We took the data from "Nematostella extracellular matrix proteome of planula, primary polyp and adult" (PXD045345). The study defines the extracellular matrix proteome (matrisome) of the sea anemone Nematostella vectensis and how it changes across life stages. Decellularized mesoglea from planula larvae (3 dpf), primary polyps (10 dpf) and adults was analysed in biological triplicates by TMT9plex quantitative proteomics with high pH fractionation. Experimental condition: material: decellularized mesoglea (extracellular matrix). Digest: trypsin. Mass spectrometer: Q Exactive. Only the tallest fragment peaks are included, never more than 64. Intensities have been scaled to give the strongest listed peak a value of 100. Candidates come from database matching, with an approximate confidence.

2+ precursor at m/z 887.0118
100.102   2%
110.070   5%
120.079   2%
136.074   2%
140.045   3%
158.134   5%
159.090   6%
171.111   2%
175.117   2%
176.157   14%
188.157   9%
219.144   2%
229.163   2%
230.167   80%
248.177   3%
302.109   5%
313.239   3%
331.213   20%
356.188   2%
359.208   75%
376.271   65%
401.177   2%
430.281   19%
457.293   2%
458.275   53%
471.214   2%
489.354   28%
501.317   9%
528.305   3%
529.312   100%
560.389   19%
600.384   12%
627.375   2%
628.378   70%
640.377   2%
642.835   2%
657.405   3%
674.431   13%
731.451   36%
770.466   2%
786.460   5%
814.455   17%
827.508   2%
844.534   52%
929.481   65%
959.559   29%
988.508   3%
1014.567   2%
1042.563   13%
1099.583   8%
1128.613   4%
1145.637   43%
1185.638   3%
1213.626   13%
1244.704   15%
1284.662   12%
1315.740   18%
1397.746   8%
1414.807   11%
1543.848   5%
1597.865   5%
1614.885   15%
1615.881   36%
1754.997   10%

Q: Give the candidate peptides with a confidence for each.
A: [TMT6plex]-EVAVWDLGNALK[TMT6plex], probability 99%

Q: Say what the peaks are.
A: 159.09 (imm. W) | 171.11 (int. VA) | 230.17 (cleaved tag) | 302.11 (int. WD) | 331.21 (a1) | 356.19 (int. LGNA) | 359.21 (b1) | 376.27 (y1) | 401.18 (int. VWD) | 430.28 (a2) | 458.28 (b2) | 489.35 (y2) | 501.32 (a3) | 529.31 (b3) | 560.39 (y3) | 600.38 (a4) | 628.38 (b4) | 657.41 (y4-17) | 674.43 (y4) | 731.45 (y5) | 786.46 (a5) | 814.46 (b5) | 827.51 (y6-17) | 844.53 (y6) | 929.48 (b6) | 959.56 (y7) | 1014.57 (a7) | 1042.56 (b7) | 1099.58 (b8) | 1128.61 (y8-17) | 1145.64 (y8) | 1185.64 (a9) | 1213.63 (b9) | 1244.70 (y9) | 1284.66 (b10) | 1315.74 (y10) | 1397.75 (b11) | 1414.81 (y11)